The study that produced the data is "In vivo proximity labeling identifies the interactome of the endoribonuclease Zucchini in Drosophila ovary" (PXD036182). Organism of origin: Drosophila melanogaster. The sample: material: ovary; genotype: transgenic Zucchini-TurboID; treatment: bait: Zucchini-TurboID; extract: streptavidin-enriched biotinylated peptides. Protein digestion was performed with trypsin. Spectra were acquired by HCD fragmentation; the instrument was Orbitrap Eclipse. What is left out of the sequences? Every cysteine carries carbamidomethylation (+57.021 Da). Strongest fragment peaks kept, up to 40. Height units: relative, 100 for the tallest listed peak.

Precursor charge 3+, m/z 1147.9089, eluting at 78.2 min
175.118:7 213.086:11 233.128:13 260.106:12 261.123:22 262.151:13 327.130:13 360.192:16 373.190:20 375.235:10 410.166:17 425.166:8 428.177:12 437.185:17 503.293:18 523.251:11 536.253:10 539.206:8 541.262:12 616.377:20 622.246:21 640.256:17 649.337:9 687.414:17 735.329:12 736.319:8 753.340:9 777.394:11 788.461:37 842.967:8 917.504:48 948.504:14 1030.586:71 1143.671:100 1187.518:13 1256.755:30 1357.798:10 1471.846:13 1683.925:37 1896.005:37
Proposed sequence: VCLYLQSCYPYVPDPDNTIILETALQLSR
Assignment confidence: high, 99%
Competing matches: nothing close
Modifications: only the fixed ones; Elemental formula: C154H241N37O48S2; Explained intensity: 91%; Bonds covered: 21 of 28; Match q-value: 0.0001; Source protein: 26S proteasome non-ATPase regulatory subunit 2 (Rpn1, Q9VW54); Position in protein: 225-253; Species: Drosophila melanogaster; Order not shown by the fragments: V1-C2, S7-Y9, P10-V12, P13-D14, P15-D16
Labelled peaks:
mz,ion
175.118,y1+
262.151,y2+
375.235,y3+
503.293,y4+
616.377,y5+
687.414,y6+
788.461,y7+
917.504,y8+
1030.586,y9+
1143.671,y10+
1256.755,y11+
1357.798,y12+
1471.846,y13+
1683.925,y15+
1896.005,y17+
948.504,y17++
260.106,b2+
373.190,b3+
536.253,b4+
649.337,b5+
777.394,b6+
1187.518,b9+
213.086,internal PD
233.128,internal YP-CO
261.123,internal YP
327.130,internal PDN
360.192,internal PYV
425.166,internal PDPD
428.177,internal PDNT
437.185,internal CLY
523.251,internal YPYV
539.206,internal PDPDN
541.262,internal PDNTI
640.256,internal PDPDNT